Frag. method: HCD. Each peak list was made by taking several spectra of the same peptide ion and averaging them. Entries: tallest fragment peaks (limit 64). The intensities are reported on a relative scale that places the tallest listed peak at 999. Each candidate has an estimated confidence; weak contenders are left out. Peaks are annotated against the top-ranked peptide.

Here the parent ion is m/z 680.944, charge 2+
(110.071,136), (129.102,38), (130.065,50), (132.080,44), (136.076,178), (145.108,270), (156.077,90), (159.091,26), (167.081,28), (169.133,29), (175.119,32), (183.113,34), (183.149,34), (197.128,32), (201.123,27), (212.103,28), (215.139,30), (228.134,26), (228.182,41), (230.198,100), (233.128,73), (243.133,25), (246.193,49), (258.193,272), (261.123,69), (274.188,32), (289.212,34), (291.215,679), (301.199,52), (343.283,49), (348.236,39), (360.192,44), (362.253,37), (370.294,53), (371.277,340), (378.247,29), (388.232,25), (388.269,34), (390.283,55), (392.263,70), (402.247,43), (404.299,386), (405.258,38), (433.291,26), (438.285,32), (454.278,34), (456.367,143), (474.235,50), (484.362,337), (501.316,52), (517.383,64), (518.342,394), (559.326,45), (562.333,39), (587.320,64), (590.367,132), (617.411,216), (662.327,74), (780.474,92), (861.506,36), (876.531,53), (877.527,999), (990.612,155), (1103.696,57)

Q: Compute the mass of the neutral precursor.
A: 1359.873 Da; that is (m/z − 1.00728) times 2.

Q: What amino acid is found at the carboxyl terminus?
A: Lysine, K.

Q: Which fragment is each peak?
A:
136.076 → immonium Y
145.108 → tag ion
228.134 → NL internal
230.198 → a1
233.128 → PY-CO internal
258.193 → b1
261.123 → PY internal
274.188 → y1-NH3
291.215 → y1
343.283 → a2
360.192 → PYV internal
371.277 → b2
404.299 → y2
456.367 → a3
474.235 → PYVN internal
484.362 → b3
501.316 → y3-NH3
518.342 → y3
587.320 → PYVNL internal
617.411 → y4
780.474 → y5
877.527 → y6
990.612 → y7
1103.696 → y8

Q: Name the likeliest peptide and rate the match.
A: (itraq4)-LILPYVNLK(itraq4), 0.99

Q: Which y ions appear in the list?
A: y1, y2, y3, y4, y5, y6, y7 and y8.

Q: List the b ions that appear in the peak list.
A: b1, b2 and b3.

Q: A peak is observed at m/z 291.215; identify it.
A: m/z 291.215 is due to y1, that is, the last residue (K), charge 1+.